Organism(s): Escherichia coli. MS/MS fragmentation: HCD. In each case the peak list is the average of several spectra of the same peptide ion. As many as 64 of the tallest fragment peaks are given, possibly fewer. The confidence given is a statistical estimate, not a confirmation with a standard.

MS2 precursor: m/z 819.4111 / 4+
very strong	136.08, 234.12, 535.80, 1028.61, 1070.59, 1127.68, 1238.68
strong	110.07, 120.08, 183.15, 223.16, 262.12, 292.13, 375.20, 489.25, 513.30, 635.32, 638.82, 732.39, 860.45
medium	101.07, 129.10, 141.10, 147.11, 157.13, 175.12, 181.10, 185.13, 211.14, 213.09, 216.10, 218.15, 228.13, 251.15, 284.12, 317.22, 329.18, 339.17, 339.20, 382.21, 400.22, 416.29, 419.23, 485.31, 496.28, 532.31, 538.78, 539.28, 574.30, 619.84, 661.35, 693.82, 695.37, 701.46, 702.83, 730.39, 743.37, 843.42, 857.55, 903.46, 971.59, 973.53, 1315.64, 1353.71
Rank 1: NFIEGDKVNQGDSLYQIDPAPLQAELNSAK (0.99)
Formula: C143H224N38O50
Protein: Multidrug resistance protein MdtE (mdtE, P37636)
Position in protein: 76-105
Species: Escherichia coli
Identified fragments: 101.07 [imm. Q], 120.08 [imm. F], 129.10 [y(1)-18], 136.08 [imm. Y], 147.11 [y(1)], 183.15 [internal-PL-28], 211.14 [internal-PL], 213.09 [internal-DP], 218.15 [y(2)], 228.13 [internal-LN], 234.12 [a(2)], 262.12 [b(2)], 284.12 [internal-DPA], 292.13 [internal-YQ], 339.20 [internal-PLQ], 375.20 [b(3)], 400.22 [internal-GDKV], 419.23 [y(4)], 532.31 [y(5)], 535.80 [y(10)(2+)], 539.28 [internal-PLQAE], 619.84 [y(12)(2+)], 661.35 [y(6)], 693.82 [b(13)-18(2+)], 702.83 [b(13)(2+)], 732.39 [y(7)], 843.42 [y(8)-17], 860.45 [y(8)], 903.46 [b(8)], 973.53 [y(9)], 1070.59 [y(10)], 1238.68 [y(12)], 1353.71 [y(13)]